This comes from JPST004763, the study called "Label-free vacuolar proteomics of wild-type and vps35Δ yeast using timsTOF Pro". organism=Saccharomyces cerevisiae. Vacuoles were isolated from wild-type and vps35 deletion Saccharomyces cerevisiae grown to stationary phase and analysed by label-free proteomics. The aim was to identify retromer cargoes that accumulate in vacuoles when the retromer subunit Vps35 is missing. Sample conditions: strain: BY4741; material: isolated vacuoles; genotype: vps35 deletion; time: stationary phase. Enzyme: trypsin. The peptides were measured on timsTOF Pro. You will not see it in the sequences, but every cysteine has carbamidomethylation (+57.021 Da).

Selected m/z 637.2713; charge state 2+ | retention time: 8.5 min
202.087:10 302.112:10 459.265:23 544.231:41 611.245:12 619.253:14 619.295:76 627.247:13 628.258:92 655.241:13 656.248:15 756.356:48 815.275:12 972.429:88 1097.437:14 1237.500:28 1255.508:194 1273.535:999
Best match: WDSEHCGGGLR
How sure: 99%
PTMs: only the fixed ones
Elemental formula: C52H76N18O18S
Precursor error: -2.0 ppm
Explained intensity: 83%
Bond coverage: 5 of 10
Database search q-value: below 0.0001
Source protein: Mannan endo-1,6-alpha-mannosidase DFG5 (DFG5, Q05031)
Species: Saccharomyces cerevisiae
Neutral mass: 1272.528 Da
Residues the ladder does not order: S3-E4, G7-R11
Peaks accounted for: 302.112 (b2) | 459.265 (y5) | 544.231 (y10^2) | 619.295 (y6) | 627.247 (a5) | 628.258 (precursor-18^2) | 655.241 (b5) | 756.356 (y7) | 815.275 (b6) | 972.429 (y9) | 1273.535 (precursor)